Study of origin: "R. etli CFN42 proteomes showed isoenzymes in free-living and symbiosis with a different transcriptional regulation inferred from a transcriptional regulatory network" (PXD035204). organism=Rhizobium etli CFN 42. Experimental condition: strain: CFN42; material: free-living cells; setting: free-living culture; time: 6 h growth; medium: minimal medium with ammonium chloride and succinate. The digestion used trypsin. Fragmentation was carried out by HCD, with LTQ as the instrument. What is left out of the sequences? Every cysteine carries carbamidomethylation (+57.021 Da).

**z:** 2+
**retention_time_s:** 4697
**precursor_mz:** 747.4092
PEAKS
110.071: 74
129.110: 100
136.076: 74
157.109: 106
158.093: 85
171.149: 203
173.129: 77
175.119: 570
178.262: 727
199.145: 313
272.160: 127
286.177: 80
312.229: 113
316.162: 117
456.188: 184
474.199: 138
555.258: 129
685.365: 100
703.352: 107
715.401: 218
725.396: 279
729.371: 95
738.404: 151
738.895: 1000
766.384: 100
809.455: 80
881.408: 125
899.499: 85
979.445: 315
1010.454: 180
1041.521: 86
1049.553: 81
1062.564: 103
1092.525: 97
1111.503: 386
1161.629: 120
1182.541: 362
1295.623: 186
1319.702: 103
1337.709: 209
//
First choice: RGIQTELTYVGTR, probability 99%
Formula: C64H108N20O21
Calculated mass: 1492.7998 Da
Mass error: +2.7 ppm
Share of listed intensity explained: 37%
Protein: Elongation factor 4 (lepA, Q2KDL5)
Protein positions: 439-451
Stretches of unproven order: G2-E6, L7-T8, G11-T12
Fragment assignments:
m/z 136.076: immonium Y
m/z 157.109: y1-H2O
m/z 158.093: y1-NH3
m/z 175.119: y1
m/z 316.162: y3-NH3
m/z 685.365: b6
m/z 738.404: p-H2O++
m/z 738.895: p-NH3++
m/z 809.455: y7
m/z 899.499: b8
m/z 1062.564: b9
m/z 1161.629: b10
m/z 1319.702: b12
m/z 1337.709: y12